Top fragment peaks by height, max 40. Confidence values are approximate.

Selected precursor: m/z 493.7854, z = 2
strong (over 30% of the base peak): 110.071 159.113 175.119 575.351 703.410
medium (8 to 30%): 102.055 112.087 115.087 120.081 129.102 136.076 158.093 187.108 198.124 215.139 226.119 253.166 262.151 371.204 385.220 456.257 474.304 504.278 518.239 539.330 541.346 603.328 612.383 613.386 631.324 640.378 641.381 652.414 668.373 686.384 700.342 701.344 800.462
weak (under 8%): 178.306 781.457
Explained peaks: 175.119 y1; 474.304 y4; 575.351 y5; 703.410 y6; 800.462 y7; 187.108 b2; 158.093 y1-NH3; 686.384 y6-NH3; 159.113 a2; 112.087 R-NH3 immonium
Shortlist:
1. SVPQTLSVR (0.99)
PTMs: none
Calculated mass: 985.5556 Da
Precursor error: +0.6 ppm
Explained intensity: 33%
From protein: Integrin alpha-2 domain-containing protein (O3P69_016322, A0AAW0TFX0)
Residues: 531-539
Order not fixed by the main ion series: S1-V2, L6-V8
Probable co-eluting peptide: IRDAIAHGYFTGR, 3+, precursor 492.93. Ions: 385.220 b3; 456.257 b4; 640.378 b6; 700.342 y6

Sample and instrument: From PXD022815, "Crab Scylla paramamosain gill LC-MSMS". Origin (species): Scylla paramamosain. The sample was digested using trypsin. Instrument and fragmentation method: Orbitrap Fusion Lumos, HCD.